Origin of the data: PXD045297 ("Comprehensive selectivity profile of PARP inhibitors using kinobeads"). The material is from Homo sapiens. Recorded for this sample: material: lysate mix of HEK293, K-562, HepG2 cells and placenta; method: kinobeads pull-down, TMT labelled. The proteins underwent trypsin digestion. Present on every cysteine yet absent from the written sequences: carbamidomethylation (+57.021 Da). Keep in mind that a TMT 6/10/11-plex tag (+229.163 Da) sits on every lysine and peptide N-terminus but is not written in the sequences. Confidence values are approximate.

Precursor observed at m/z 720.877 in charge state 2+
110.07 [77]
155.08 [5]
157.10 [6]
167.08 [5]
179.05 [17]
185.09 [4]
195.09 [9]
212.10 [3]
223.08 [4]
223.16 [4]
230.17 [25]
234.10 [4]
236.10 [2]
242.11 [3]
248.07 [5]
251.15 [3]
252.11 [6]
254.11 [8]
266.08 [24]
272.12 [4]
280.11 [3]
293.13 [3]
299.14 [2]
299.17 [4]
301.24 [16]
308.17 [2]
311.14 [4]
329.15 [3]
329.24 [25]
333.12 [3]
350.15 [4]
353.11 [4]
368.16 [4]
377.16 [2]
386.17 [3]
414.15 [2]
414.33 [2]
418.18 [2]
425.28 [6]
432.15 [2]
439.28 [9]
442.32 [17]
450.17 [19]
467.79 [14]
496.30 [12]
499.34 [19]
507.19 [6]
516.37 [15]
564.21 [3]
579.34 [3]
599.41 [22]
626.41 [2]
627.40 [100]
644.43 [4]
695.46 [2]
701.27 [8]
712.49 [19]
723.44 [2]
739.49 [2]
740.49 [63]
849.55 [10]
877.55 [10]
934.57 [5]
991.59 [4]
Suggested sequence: VLGQLHGGPSSC
Match probability: 99%
Modifications: only the fixed ones | Chemical formula: C58[13C]4H102N17[15N]O19S | Monoisotopic mass: 1439.7394 Da | Intensity explained: 89% | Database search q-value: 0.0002 | Observed mass: 1439.739 Da | Peptide ends: one end was not made by the enzyme | Residues the ladder does not order: none
Explained peaks: 627.40 is b4; 110.07 is imm(H); 740.49 is b5; 230.17 is tag ion; 329.24 is b1; 266.08 is y2; 599.41 is a4; 712.49 is a5; 499.34 is b3; 450.17 is y4; 442.32 is b2; 179.05 is y1; 301.24 is a1; 467.79 is b7++; 496.30 is b8++; 849.55 is a6; 877.55 is b6; 439.28 is b6++; 195.09 is int. HG; 701.27 is y7; 254.11 is int. PSS-H2O; 507.19 is y5; 157.10 is int. PS-CO; 252.11 is int. HGG; 155.08 is int. GP; 934.57 is b7; 167.08 is int. PS-H2O; 248.07 is y2-H2O; 185.09 is int. PS; 991.59 is b8; 353.11 is y3; 299.17 is int. LGQ; 223.16 is int. LH-CO; 272.12 is int. PSS; 212.10 is int. GGP; 329.15 is int. GPSS; 242.11 is int. GPS; 564.21 is y6; 579.34 is b10-H2O++; 251.15 is int. LH; 308.17 is int. LHG; 432.15 is y4-H2O; 299.14 is int. GGPS; 414.33 is a2